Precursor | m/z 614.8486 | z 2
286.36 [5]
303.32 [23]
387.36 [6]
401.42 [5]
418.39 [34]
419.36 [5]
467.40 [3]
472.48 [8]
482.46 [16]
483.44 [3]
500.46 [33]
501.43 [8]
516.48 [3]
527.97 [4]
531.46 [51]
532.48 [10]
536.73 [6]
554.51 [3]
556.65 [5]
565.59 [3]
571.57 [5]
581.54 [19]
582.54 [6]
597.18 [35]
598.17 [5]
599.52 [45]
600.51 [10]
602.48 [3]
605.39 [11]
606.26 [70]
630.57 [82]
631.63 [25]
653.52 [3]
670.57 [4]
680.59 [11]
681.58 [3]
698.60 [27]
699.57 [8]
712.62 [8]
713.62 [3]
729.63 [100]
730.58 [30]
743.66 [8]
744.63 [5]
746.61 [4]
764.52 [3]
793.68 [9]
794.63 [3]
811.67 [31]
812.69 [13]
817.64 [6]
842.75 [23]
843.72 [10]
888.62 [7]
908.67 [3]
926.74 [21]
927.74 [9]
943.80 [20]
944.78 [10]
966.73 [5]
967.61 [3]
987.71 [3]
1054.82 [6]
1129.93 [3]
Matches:
- VGETLVVLDQR (prob. 99%)
PTMs: none | Chemical formula: C53H93N15O18 | Error: +0.3 ppm | Cleavages seen: 8 of 10 | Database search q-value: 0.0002
Explained peaks:
303.32	y2
387.36	b4
401.42	y3-NH3
418.39	y3
419.36	y3 M+1
472.48	y8(2+) or a5
482.46	b5-H2O
483.44	b5-H2O M+1
500.46	b5
501.43	b5 M+1
531.46	y4
532.48	y4 M+1
565.59	y10(2+)
571.57	a6
581.54	b6-H2O
582.54	b6-H2O M+1
599.52	b6
600.51	b6 M+1
606.26	prec-H2O(2+)
630.57	y5
631.63	y5 M+1
670.57	a7
680.59	b7-H2O
681.58	b7-H2O M+1
698.60	b7
699.57	b7 M+1
712.62	y6-NH3
713.62	y6-NH3 M+1
729.63	y6
730.58	y6 M+1
793.68	b8-H2O
794.63	b8-H2O M+1
811.67	b8
812.69	b8 M+1
842.75	y7
843.72	y7 M+1
908.67	b9-H2O
926.74	b9 or y8-NH3
943.80	y8
944.78	y8 M+1
1129.93	y10

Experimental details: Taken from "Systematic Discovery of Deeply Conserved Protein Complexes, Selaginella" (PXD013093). Source organism: Selaginella moellendorffii. Conditions of this sample: run type: fraction series; material: green tissue; extract: native protein extract, size exclusion chromatography; fraction: SEC fraction 23. The proteins were cleaved with trypsin. MS/MS acquired on Orbitrap Fusion Lumos. Fragment tolerance: 0.5 m/z.